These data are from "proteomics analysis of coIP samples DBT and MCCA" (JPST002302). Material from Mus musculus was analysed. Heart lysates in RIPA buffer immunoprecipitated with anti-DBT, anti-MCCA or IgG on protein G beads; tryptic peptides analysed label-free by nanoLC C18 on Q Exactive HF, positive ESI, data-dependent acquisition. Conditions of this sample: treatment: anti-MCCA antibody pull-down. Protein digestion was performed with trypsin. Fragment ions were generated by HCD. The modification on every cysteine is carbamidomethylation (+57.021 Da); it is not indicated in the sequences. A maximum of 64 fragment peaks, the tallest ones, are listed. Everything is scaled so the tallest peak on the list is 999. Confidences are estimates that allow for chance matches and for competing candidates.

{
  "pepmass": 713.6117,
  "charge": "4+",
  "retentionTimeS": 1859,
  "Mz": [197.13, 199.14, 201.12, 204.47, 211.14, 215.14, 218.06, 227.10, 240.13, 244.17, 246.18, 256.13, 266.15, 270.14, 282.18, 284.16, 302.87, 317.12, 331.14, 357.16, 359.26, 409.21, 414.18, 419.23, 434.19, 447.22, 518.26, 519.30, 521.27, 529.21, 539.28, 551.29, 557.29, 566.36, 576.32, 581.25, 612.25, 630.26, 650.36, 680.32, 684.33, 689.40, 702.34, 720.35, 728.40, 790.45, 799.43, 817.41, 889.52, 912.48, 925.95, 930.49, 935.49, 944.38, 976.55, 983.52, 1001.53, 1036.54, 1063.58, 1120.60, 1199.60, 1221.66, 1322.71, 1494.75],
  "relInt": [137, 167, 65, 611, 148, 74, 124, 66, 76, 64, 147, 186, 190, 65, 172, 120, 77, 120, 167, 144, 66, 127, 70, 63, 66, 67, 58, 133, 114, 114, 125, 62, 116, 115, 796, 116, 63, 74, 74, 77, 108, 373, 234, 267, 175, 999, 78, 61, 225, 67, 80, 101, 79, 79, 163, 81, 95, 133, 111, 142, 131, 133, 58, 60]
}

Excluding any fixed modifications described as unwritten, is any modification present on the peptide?
Modifications to report: none.

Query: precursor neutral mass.
2850.418 Da, the result of (m/z minus 1.00728) times 4.

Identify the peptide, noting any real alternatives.
TTAPSVYPLAPVCGDTTGSSVTLGCLVK
Certainty: 0.99

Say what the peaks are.
790.45 y7; 576.32 y5; 689.40 y6; 720.35 b7; 702.34 b7-H2O; 889.52 y8; 266.15 internal PSV-H2O; 256.13 b3-H2O; 282.18 internal PLA; 331.14 internal LGC; 976.55 y9; 211.14 internal PL; 246.18 y2; 357.16 internal PVC; 1120.60 y11; 197.13 internal PV; 1221.66 y12; 519.30 y4; 539.28 b6-H2O; 218.06 internal CG; 284.16 internal PSV; 557.29 b6; 529.21 internal PVCGD; 1063.58 y10; 930.49 b9; 1001.53 b10; 983.52 b10-H2O; 925.95 y18++; 630.26 internal PVCGDT; 215.14 internal TL; 414.18 internal PVCG; 912.48 b9-H2O; 447.22 internal PSVY; 359.26 y3; 201.12 internal VT; 270.14 internal TAP; 817.41 b8; 1494.75 y15; 1322.71 y13

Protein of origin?
Immunoglobulin heavy constant gamma 2A (Ighg2a, P01865), residues 2 to 29 (shared; other genes: 6).

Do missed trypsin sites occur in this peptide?
Zero.

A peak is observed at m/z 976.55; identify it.
m/z 976.55 is identified as y9, representing the last 9 residues (SVTLGCLVK), charge 1+.